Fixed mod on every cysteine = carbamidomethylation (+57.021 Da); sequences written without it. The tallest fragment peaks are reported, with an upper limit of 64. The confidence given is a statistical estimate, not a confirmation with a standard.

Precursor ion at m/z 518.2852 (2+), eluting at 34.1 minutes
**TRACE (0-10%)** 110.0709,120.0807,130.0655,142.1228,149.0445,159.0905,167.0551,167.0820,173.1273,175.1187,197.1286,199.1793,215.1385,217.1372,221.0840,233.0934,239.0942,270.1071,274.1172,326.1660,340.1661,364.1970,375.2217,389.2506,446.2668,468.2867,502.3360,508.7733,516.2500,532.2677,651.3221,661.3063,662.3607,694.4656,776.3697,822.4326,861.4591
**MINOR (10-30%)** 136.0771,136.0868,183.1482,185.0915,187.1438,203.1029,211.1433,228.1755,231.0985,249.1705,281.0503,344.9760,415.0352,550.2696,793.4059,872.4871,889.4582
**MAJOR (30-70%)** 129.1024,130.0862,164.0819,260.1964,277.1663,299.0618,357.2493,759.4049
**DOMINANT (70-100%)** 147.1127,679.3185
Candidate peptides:
#1 [Delta:H(2)C(2)]-HISWEPIK: more likely than not, 80%
Neutral mass: 1034.556 Da
Fragment matches:
| m/z | ion |
|---|---|
| 110.07 | Imm-H |
| 129.10 | y(1)-18 |
| 130.09 | y(1)-17 |
| 136.09 | a(1) |
| 147.11 | y(1) |
| 159.09 | Imm-W |
| 164.08 | b(1) |
| 183.15 | internal PI-28 |
| 211.14 | internal PI |
| 249.17 | a(2) |
| 260.20 | y(2) |
| 274.12 | internal SW |
| 277.17 | b(2) |
| 340.17 | b(5)^2 |
| 357.25 | y(3) |
| 364.20 | b(3) |
| 468.29 | y(4)-18 |
| 532.27 | b(4)-18 |
| 550.27 | b(4) |
| 651.32 | a(5) |
| 661.31 | b(5)-18 |
| 679.32 | b(5) |
| 759.40 | y(6) |
| 776.37 | b(6) |
| 861.46 | a(7) |
| 872.49 | y(7) |
| 889.46 | b(7) |

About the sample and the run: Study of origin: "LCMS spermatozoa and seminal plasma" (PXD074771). The sample is from Equus caballus. Sample details: material: spermatozoa (semen pellet). Peptides were generated by digestion with trypsin. The mass spectrometer used was Q Exactive HF, with HCD as the fragmentation method.